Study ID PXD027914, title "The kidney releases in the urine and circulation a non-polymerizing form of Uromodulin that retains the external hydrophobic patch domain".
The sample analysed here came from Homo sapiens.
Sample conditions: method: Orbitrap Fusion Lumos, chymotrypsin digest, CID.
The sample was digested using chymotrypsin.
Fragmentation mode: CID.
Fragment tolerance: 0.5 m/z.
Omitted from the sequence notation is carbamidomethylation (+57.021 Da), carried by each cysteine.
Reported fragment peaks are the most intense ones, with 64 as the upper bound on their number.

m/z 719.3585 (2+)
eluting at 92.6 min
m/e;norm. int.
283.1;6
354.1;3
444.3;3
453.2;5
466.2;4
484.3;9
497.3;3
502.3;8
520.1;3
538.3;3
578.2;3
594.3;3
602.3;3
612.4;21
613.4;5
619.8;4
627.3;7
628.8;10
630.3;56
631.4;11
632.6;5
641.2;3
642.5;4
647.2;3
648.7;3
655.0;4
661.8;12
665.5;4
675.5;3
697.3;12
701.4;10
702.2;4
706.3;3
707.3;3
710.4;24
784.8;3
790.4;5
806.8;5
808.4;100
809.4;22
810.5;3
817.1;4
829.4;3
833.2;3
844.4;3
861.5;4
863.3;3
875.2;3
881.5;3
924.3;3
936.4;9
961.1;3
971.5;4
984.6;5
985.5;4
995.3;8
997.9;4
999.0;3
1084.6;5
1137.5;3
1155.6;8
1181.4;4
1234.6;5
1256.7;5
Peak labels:
- y_2 +TY, 283.1
- y_3 +A, 354.1
- y_7, 808.4
- y_8 +Q, 936.4
- b_5, 502.3
- b_6 +Q, 630.3
- b_9 +PED, 971.5
- b_10 +I, 1084.6
- b_11 +A, 1155.6
- b_12 +T, 1256.7
- y_7-H2O, 790.4
- b_5-H2O, 484.3
- b_6-H2O, 612.4
- b_11-H2O, 1137.5
- b_6 13C, 631.4
- y_7 13C, 809.4
ID: TISSLQPEDIATY - 99%
PTMs: none
Calculated monoisotopic mass: 1436.7035 Da
Mass error: -0.7 ppm
Explained intensity: 55%
Organism: Homo sapiens
Measured neutral mass: 1436.702 Da